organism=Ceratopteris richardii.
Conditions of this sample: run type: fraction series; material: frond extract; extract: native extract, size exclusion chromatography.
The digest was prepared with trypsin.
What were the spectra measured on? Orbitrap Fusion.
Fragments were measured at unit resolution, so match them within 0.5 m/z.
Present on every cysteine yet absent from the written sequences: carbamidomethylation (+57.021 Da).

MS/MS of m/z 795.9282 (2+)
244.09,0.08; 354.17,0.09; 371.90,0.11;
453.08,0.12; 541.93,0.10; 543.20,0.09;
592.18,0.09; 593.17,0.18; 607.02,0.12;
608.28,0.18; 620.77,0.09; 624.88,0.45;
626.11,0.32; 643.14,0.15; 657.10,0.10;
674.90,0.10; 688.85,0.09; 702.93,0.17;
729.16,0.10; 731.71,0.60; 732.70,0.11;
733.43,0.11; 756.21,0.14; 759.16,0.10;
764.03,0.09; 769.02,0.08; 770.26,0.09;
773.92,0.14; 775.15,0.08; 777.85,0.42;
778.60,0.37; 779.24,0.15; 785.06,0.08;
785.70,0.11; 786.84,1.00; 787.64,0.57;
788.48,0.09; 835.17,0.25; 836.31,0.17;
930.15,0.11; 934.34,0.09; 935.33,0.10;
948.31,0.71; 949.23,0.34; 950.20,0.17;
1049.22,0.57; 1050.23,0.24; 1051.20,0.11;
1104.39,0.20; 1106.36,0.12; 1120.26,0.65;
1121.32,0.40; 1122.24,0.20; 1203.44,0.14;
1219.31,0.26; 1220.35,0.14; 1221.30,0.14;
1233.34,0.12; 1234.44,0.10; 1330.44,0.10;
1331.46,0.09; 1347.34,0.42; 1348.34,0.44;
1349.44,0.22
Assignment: KNDEGLVTNTFKPK (98%)
Elemental formula: C70H115N19O23; Theoretical neutral mass: 1589.8413 Da; Precursor mass error: +0.3 ppm; Bond coverage: 8 of 13; Protein match: Ferredoxin--NADP reductase, chloroplastic (KP509_04G111900, A0A8T2V472); Protein's organism: Ceratopteris richardii; Observed mass: 1589.842 Da; Stretches of unproven order: G5-L6, T8-F11, P13-K14
Peak assignments: 371.90: y3 | 657.10: b6 | 674.90: y12^2+ | 731.71: y13^2+ | 756.21: b7 | 786.84: precursor-H2O^2+ | 835.17: y7 | 934.34: y8 | 1104.39: y10 | 1219.31: b11 | 1220.35: b11 isotope | 1233.34: y11 | 1234.44: y11 isotope | 1330.44: b12-NH3 or y12-H2O | 1347.34: b12 | 1348.34: y12 | 1349.44: y12 isotope